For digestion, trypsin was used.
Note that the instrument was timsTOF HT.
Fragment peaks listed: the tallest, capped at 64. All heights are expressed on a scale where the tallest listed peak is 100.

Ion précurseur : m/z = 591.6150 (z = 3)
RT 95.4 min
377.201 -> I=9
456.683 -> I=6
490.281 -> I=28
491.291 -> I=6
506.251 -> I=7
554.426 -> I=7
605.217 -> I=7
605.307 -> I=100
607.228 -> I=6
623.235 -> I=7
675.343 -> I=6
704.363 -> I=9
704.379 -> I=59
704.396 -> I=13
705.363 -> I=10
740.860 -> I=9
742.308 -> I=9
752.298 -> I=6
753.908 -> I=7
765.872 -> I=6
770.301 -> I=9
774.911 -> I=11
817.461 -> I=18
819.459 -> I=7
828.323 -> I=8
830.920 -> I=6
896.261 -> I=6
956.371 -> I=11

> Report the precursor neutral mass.
The neutral mass is 1771.823 Da, from (m/z − 1.00728) × 3.

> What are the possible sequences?
* FSQEDYWLVDLMAR (99%)

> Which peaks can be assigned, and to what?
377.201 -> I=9 y3
456.683 -> I=6 none
490.281 -> I=28 y4
491.291 -> I=6 none
506.251 -> I=7 none
554.426 -> I=7 none
605.217 -> I=7 none
605.307 -> I=100 y5
607.228 -> I=6 b5
623.235 -> I=7 none
675.343 -> I=6 none
704.363 -> I=9 none
704.379 -> I=59 y6
704.396 -> I=13 none
705.363 -> I=10 none
740.860 -> I=9 none
742.308 -> I=9 a6
752.298 -> I=6 b6-H2O
753.908 -> I=7 none
765.872 -> I=6 none
770.301 -> I=9 b6
774.911 -> I=11 none
817.461 -> I=18 y7
819.459 -> I=7 none
828.323 -> I=8 none
830.920 -> I=6 none
896.261 -> I=6 none
956.371 -> I=11 b7

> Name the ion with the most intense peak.
The ion y5 gives the peak at m/z 605.307; it corresponds to the last 5 residues (DLMAR), charge 1+.